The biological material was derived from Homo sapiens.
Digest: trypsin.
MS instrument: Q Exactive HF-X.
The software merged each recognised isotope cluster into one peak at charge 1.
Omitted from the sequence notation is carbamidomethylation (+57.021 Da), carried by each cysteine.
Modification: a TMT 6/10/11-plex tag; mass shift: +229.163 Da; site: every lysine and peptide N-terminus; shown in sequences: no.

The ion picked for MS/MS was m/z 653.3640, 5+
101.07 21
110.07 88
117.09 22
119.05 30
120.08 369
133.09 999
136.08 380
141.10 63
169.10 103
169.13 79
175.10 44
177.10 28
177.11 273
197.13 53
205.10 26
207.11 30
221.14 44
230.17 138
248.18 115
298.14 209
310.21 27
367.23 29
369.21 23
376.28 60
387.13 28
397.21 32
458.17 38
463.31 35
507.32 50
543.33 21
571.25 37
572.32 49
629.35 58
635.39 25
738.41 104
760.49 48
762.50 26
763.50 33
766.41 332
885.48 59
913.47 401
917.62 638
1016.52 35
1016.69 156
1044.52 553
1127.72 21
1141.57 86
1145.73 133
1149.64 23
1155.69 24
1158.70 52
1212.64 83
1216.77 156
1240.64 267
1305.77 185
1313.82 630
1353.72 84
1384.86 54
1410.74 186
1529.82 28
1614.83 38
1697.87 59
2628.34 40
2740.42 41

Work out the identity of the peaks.
376.28,y1
463.31,y2
917.62,y4
1016.69,y5
1145.73,y6
1216.77,y7
1313.82,y8
1384.86,y9
572.32,b3
629.35,b4
766.41,b5
913.47,b6
1044.52,b7
1141.57,b8
1240.64,b9
1353.72,b10
1410.74,b11
1614.83,b13
1127.72,y6-H2O
1697.87,b14-H2O
738.41,a5
885.48,a6
1016.52,a7
1212.64,a9
141.10,int AP-CO
169.10,int AP
169.13,int PV-CO
177.10,int GF-CO
197.13,int PV
205.10,int GF
298.14,int PAE
310.21,int PVL
367.23,int PVLG
397.21,int PAEV
110.07,imm H
120.08,imm F
136.08,imm Y
230.17,whole tag

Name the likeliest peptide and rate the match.
LNDGHFMPVLGFGTYAPAEVPKSK
ID confidence: confident, 99%

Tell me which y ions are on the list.
y1, y2, y4, y5, y6, y7, y8 and y9.

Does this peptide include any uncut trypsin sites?
After K22; 1 in total.

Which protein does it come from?
Aldo-keto reductase family 1 member C1 (AKR1C1, Q04828), residues 10 to 33; the same sequence is also encoded elsewhere (other genes: 1).